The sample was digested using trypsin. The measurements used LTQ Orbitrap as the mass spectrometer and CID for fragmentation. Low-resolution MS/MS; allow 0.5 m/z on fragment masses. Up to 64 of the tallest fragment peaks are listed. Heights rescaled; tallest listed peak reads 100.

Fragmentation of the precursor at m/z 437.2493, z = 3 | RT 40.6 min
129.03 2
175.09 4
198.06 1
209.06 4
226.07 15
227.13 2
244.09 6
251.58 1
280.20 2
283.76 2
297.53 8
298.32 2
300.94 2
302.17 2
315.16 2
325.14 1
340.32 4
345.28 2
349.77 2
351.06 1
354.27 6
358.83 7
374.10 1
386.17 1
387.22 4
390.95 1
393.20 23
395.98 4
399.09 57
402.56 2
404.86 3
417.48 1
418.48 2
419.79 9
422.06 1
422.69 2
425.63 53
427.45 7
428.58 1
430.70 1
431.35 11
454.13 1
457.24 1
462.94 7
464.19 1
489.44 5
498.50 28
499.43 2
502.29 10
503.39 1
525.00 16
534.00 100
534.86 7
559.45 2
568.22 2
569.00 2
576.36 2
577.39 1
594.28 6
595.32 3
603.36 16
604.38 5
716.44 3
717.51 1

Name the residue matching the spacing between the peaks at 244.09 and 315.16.
They sit 71.07 apart, and that matches alanine (A) (residue mass 71.04).

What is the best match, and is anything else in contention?
DKAAAHLTAGAKR (99%)

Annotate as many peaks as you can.
- y1 +R, 175.09
- y5, 502.29
- y6 +T, 603.36
- y7 +L, 716.44
- y7 2+, 358.83
- y8 2+ +H, 427.45
- y9 2+ +A, 462.94
- y10 2+ +A, 498.50
- y11 2+ +A, 534.00
- y12 3+ +K, 399.09
- b2 +DK, 244.09
- b3 +A, 315.16
- b6 +AAH, 594.28
- b6 2+, 297.53
- b7 2+ +L, 354.27
- b8 2+ +T, 404.86
- b12 2+, 568.22
- y11-H2O 2+, 525.00
- b2-H2O, 226.07
- y12-H2O 3+ or y12-NH3 3+, 393.20
- y5 isotope, 503.39
- b6 isotope, 595.32
- y6 isotope, 604.38
- y7 isotope, 717.51

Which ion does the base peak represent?
The ion observed at m/z 534.00 is y11 2+. It represents the last 11 residues (AAAHLTAGAKR), charge 2+.

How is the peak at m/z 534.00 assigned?
The signal at m/z 534.00 is annotated y11 2+: the last 11 residues (AAAHLTAGAKR), charge 2+.

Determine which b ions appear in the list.
b2, b3, b6, b7, b8 and b12.

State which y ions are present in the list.
y1, y5, y6, y7, y8, y9, y10, y11 and y12.